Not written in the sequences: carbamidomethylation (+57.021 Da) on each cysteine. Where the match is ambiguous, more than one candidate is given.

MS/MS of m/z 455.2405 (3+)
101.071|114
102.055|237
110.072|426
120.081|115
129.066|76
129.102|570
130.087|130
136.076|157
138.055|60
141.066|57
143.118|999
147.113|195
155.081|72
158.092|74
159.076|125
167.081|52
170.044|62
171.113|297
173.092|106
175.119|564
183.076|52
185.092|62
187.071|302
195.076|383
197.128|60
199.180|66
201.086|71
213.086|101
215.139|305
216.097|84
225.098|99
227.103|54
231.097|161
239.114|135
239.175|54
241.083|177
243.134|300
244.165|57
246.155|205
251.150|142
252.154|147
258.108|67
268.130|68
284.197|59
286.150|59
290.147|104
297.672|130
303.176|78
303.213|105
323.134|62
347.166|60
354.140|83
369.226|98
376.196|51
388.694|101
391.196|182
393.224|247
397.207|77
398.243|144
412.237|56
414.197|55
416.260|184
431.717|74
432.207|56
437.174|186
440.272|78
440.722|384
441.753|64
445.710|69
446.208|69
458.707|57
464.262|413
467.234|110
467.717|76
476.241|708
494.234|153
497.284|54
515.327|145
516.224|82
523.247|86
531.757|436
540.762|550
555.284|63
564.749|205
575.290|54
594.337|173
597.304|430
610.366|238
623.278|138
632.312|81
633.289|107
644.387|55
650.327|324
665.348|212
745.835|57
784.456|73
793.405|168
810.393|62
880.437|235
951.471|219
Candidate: GLLEASQD[Dehydrated]GAHRK
How sure: fairly high
Monoisotopic mass: 1362.7004 Da
Precursor error: -0.5 ppm
Intensity explained: 43%
Cleavages seen: 9 of 12
From protein: Protein-cysteine N-palmitoyltransferase HHAT-like protein (Hhatl, Q9D1G3)
Residues: 29-41
Taxon: Mus musculus
Measured neutral mass: 1362.700 Da
Order taken from the database: G1-L2, D8-A10
Interpreted peaks: y1 = 147.113, y2 = 303.213, y3 = 440.272, y6 = 665.348, y7 = 793.405, y7^2+ = 397.207, y8 = 880.437, y8^2+ = 440.722, y9 = 951.471, y9^2+ = 476.241, y10^2+ = 540.762, y11^2+ = 597.304, b2 = 171.113, b3 = 284.197, y1-H2O = 129.102, y1-NH3 = 130.087, y7-NH3^2+ = 388.694, y8-H2O^2+ = 431.717, y8-NH3^2+ = 432.207, y9-H2O^2+ = 467.234, y10-H2O^2+ = 531.757, a2 = 143.118, int QD[Dehydrated]GA = 354.140, imm. Q = 101.071, imm. E = 102.055, imm. H = 110.072

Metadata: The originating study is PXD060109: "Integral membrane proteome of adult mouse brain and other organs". Source organism: Mus musculus. Sample conditions: genotype: wild type; material: skeletal muscle; extract: integral membrane fraction (carbonate-extracted); time: adult. Enzyme: trypsin.